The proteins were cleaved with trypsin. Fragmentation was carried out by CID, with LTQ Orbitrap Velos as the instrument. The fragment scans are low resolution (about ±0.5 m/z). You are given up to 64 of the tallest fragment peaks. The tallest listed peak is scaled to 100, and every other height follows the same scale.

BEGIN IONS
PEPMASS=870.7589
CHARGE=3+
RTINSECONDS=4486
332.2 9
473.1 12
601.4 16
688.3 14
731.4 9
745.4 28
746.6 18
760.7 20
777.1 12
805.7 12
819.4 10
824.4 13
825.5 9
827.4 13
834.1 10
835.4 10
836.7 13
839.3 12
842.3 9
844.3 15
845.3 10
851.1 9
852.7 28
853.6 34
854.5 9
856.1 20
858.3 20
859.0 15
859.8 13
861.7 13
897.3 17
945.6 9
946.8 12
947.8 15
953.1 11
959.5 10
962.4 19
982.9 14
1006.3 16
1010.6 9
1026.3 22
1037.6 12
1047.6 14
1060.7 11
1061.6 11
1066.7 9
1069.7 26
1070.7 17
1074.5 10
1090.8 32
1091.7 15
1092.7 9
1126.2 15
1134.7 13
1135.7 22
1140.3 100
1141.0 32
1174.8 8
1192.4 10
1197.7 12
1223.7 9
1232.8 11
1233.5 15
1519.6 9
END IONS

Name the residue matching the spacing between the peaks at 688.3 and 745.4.
The difference is 57.1, which corresponds to glycine (G), residue mass 57.0.

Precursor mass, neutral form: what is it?
First m/z − 1.00728, then × 3: 2609.255 Da.

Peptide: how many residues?
Residue count: 25.

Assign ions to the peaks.
332.2 = y3 +NAK, 601.4 = y6 +GIV, 688.3 = y7 +S, 745.4 = y8 +G, 839.3 = y16 2+, 982.9 = y19 2+ +ATD, 1026.3 = y20 2+ +S, 1069.7 = y21 2+ +S, 819.4 = b8, 1047.6 = b10 +DI, 1519.6 = b14, 760.7 = b14 2+, 834.1 = b15 2+ +F, 962.4 = b18 2+ +AQG, 1090.8 = b21 2+ +SGI, 1140.3 = b22 2+ +V, 1232.8 = b24 2+ +NA, 953.1 = b18-H2O 2+, 1223.7 = b24-H2O 2+, 473.1 = b4 or y10 2+

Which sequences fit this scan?
DILMSSATDIDEEVFAQGSGIVNAK
Assignment confidence: firm, 99%

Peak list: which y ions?
y3, y6, y7, y8, y16, y19, y20 and y21.